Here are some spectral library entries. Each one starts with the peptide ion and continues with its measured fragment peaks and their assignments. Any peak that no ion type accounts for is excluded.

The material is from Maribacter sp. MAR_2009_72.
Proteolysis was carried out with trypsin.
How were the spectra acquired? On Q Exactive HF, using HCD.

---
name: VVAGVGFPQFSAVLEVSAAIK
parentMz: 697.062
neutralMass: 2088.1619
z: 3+
Mz: [147.113, 171.149, 199.145, 260.197, 327.203, 489.302, 544.319, 588.376, 630.356, 717.416, 730.407, 830.498, 855.468, 929.576, 1160.612]
y: [46, 74, 51, 27, 50, 35, 33, 51, 51, 84, 40, 100, 32, 50, 32]
label: ["y1", "a2", "b2", "y2", "b4", "y5", "y11++", "y6", "b7", "y7", "y14++", "y8", "b9", "y9", "b12"]
Conf.: secure

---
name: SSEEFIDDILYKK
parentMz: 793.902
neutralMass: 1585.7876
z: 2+
Mz: [120.081, 129.102, 130.086, 136.076, 147.076, 147.113, 157.060, 175.071, 199.071, 217.082, 241.081, 249.123, 259.091, 275.207, 277.120, 286.103, 292.165, 304.116, 344.146, 376.188, 406.160, 415.144, 433.154, 438.271, 457.231, 551.352, 577.822, 580.223, 664.441, 779.470, 785.388, 894.492, 1007.575, 1154.645, 1283.683, 1412.725]
y: [48, 65, 19, 43, 19, 38, 33, 28, 15, 13, 16, 15, 33, 32, 29, 60, 22, 25, 12, 11, 18, 19, 34, 39, 22, 24, 11, 17, 21, 30, 11, 88, 100, 71, 32, 12]
label: ["imm F", "y1-H2O", "y1-NH3", "imm Y", "a2", "y1", "b2-H2O", "b2", "internal SE-H2O", "internal SE", "internal EE-H2O", "internal EF-CO", "internal EE", "y2", "internal EF", "b3-H2O", "internal YK", "b3", "internal IDD", "internal FID", "internal EEF", "b4-H2O", "b4", "y3", "internal IDDI", "y4", "y9++", "b5", "y5", "y6", "prec-NH3++", "y7", "y8", "y9", "y10", "y11"]
Conf.: secure

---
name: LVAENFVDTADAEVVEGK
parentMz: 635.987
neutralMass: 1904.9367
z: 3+
Mz: [147.113, 159.076, 173.092, 185.165, 186.124, 187.072, 189.087, 199.071, 201.087, 204.134, 211.108, 213.160, 217.082, 229.118, 234.124, 262.117, 270.109, 284.196, 288.120, 300.155, 315.129, 315.167, 316.114, 333.177, 415.184, 432.246, 462.197, 527.284, 531.316, 657.326, 660.356, 674.351, 731.392, 773.415, 846.421, 888.455, 917.456, 1018.506, 1115.524, 1133.532, 1214.596]
y: [25, 13, 19, 88, 16, 25, 13, 22, 27, 57, 21, 54, 12, 17, 15, 16, 11, 12, 12, 12, 27, 40, 23, 50, 22, 63, 18, 18, 50, 23, 45, 46, 45, 12, 100, 17, 32, 20, 24, 40, 12]
label: ["y1", "internal AD-CO", "internal TA", "a2", "y2-H2O", "internal AD", "internal DT-CO", "internal DT-H2O", "internal AE", "y2", "internal EV-H2O", "b2", "internal DT", "internal EV", "internal NF-CO", "internal NF", "internal DTA-H2O", "b3", "internal DTA", "internal VAE", "internal AEN", "y3-H2O", "internal DAE", "y3", "internal DAEV", "y4", "internal AENF", "b5", "y5", "b6-NH3", "y6", "b6", "y7", "b7", "y8", "b8", "y9", "y10", "y11-H2O", "y11", "y12-H2O"]
Conf.: secure

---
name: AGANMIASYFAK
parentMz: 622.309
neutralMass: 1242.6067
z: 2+
Mz: [86.097, 87.056, 101.071, 104.053, 120.081, 129.066, 129.102, 130.086, 136.076, 147.113, 158.092, 186.087, 200.103, 200.140, 201.123, 218.150, 243.108, 314.146, 365.221, 528.280, 613.307, 615.311, 686.351, 930.475]
y: [100, 10, 15, 8, 28, 11, 44, 9, 48, 18, 5, 10, 13, 10, 8, 6, 5, 11, 9, 5, 7, 10, 19, 6]
label: ["imm L/I", "imm N", "a2", "imm M", "imm F", "b2", "y1-H2O", "y1-NH3", "imm Y", "y1", "internal AN-CO", "internal AN", "b3", "y2-H2O", "y2-NH3", "y2", "internal GAN", "b4", "y3", "y4", "prec-H2O++", "y5", "y6", "y8"]
Conf.: probable

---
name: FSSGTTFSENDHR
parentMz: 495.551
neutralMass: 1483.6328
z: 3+
Mz: [110.071, 120.081, 157.061, 175.071, 175.119, 207.112, 217.098, 235.107, 312.177, 379.164, 452.699, 503.222, 541.243, 545.234, 553.749, 582.258, 616.770, 625.775, 669.288, 670.291, 757.321, 904.388, 1005.433]
y: [5, 100, 2, 3, 11, 24, 5, 9, 31, 2, 4, 4, 6, 2, 3, 3, 2, 4, 3, 8, 27, 16, 7]
label: ["imm H", "imm F", "internal SS-H2O", "internal SS", "y1", "a2", "b2-H2O", "b2", "y2", "b4", "y7++", "y8++", "y4", "y9-NH3++", "y9++", "y10++", "y11-H2O++", "y11++", "y12++", "y5", "y6", "y7", "y8"]
Conf.: secure

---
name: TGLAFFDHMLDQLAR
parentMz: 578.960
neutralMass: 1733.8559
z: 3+
Mz: [120.081, 131.082, 143.118, 157.134, 159.076, 171.113, 175.119, 185.128, 191.118, 219.113, 242.150, 246.156, 253.093, 272.160, 487.300, 492.259, 549.772, 602.328, 623.307, 696.840, 715.412, 732.357, 788.906, 789.404, 817.412, 846.449, 983.509, 1098.535, 1245.596]
y: [100, 18, 13, 14, 43, 11, 36, 12, 15, 11, 14, 10, 10, 27, 36, 34, 15, 29, 24, 43, 52, 53, 10, 11, 14, 56, 26, 21, 12]
label: ["imm F", "a2", "internal GL-CO", "internal LA-CO", "b2", "internal GL", "y1", "internal LA", "internal AF-CO", "internal AF", "internal QL", "y2", "internal DH", "b3", "y4", "y8++", "y9++", "y5", "y10++", "y11++", "y6", "y12++", "y13++", "y13++ isotope", "y14++", "y7", "y8", "y9", "y10"]
Conf.: secure